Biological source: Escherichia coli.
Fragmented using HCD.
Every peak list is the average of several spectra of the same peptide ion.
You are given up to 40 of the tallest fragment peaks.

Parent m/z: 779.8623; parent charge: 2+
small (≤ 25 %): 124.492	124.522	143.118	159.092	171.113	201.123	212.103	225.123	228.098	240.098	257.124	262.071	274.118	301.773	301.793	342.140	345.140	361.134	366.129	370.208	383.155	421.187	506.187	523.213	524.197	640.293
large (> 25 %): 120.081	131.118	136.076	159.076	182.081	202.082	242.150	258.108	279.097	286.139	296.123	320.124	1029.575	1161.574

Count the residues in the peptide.
Residues: 13.

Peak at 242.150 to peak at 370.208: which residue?
The gap comes to 128.058. The residue that fits is glutamine (Q), residue mass 128.059.

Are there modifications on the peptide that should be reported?
None.

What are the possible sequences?
#1 LQQESWFVGTSNY [0.99]

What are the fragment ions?
imm(Y): 136.076
internal SN: 202.082
b2: 242.150
y2: 296.123
imm(F): 120.081
y2-NH3: 279.097
internal GT: 159.076
internal QE: 258.108
y1: 182.081
imm(W): 159.092
y3: 383.155
y3-NH3: 366.129
internal QE-H2O: 240.098
b3: 370.208
y5-NH3: 524.197
y6: 640.293
internal QQ: 257.124
b2-NH3: 225.123
y5-H2O: 523.213
internal QES: 345.140
internal SW: 274.118
internal SWF: 421.187

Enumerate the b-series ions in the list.
b2 and b3.

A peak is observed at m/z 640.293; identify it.
m/z 640.293 is due to y6, that is, the last 6 residues (VGTSNY), charge 1+.

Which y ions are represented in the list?
y1, y2, y3 and y6.

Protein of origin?
Nicotinate phosphoribosyltransferase (pncB, P18133), residues 192 to 204.